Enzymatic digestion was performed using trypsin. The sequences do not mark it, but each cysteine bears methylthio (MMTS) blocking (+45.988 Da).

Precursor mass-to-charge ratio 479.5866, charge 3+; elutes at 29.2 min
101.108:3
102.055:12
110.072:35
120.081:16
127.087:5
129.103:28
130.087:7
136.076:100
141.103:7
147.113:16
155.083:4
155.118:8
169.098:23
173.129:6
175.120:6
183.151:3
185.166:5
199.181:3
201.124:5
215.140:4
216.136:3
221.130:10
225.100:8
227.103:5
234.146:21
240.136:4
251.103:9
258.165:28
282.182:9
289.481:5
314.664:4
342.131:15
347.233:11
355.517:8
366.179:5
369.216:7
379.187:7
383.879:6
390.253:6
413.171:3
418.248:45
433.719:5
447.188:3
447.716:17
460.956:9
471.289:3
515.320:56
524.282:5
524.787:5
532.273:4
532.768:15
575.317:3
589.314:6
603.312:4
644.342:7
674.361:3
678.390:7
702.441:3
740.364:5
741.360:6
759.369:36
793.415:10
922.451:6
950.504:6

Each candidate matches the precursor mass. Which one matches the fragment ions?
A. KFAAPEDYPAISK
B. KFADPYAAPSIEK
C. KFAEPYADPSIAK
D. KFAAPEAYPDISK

Answer: A (KFAAPEDYPAISK).

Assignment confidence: 99%
Peaks accounted for: a1+ = 101.108 | E immonium = 102.055 | F immonium = 120.081 | y1-H2O+ = 129.103 | y1-NH3+ = 130.087 | Y immonium = 136.076 | int(AP-CO) = 141.103 | y1+ = 147.113 | int(AP) = 169.098 | y4-NH3++ = 201.124 | y2-H2O+ = 216.136 | int(PE) = 227.103 | y2+ = 234.146 | int(AAP) = 240.136 | y5++ = 258.165 | int(PAI) = 282.182 | int(PED) = 342.131 | y3+ = 347.233 | int(PAIS) = 369.216 | a4+ = 390.253 | int(APED) = 413.171 | b4+ = 418.248 | int(DYPA) = 447.188 | y5+ = 515.320 | b6+ = 644.342 | y6+ = 678.390 | b7-H2O+ = 741.360 | b7+ = 759.369 | y7+ = 793.415 | y8+ = 922.451